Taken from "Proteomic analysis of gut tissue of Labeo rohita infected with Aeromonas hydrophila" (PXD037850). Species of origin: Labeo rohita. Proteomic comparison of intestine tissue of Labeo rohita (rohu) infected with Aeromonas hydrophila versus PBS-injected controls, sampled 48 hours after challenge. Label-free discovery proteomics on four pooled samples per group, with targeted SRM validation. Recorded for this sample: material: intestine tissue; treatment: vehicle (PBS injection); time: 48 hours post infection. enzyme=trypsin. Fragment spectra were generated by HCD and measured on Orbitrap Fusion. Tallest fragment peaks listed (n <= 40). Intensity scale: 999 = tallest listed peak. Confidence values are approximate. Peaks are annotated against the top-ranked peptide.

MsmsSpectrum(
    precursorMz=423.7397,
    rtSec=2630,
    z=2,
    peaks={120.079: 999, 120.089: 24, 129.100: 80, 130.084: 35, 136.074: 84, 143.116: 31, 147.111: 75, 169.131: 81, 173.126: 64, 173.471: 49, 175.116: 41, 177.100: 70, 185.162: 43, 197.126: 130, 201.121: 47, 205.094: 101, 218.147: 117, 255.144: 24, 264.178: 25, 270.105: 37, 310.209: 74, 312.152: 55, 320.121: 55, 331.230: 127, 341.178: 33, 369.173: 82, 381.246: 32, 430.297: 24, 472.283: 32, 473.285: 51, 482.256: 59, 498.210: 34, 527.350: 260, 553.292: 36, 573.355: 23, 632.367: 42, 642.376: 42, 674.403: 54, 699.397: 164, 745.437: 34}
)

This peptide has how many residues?
Length: 8 residues.

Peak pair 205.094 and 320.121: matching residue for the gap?
The spacing of 115.027 matches aspartate (D), whose residue mass is 115.027.

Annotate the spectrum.
y1 +K (147.111), y2 +A (218.147), y3 +I (331.230), y4 +V (430.297), y5 +P (527.350), y5^2 (264.178), y6 +D (642.376), y7 +G (699.397), b2 +FG (205.094), b3 +D (320.121), y1-H2O (129.100), y1-NH3 (130.084), y2-NH3 (201.121), a2 (177.100), internal PV-CO (169.131), internal PV (197.126), internal GDP (270.105), internal PVI (310.209), internal DPV (312.152), internal GDPV (369.173), internal PVIA (381.246), imm F (120.079)

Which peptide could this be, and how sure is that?
FGDPVIAK (confidence 99%)

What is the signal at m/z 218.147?
m/z 218.147 is y2: the last 2 residues (AK), charge 1+.

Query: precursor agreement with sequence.
Calc. m/z 423.7396, error +0.2 ppm.

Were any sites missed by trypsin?
No missed cleavages.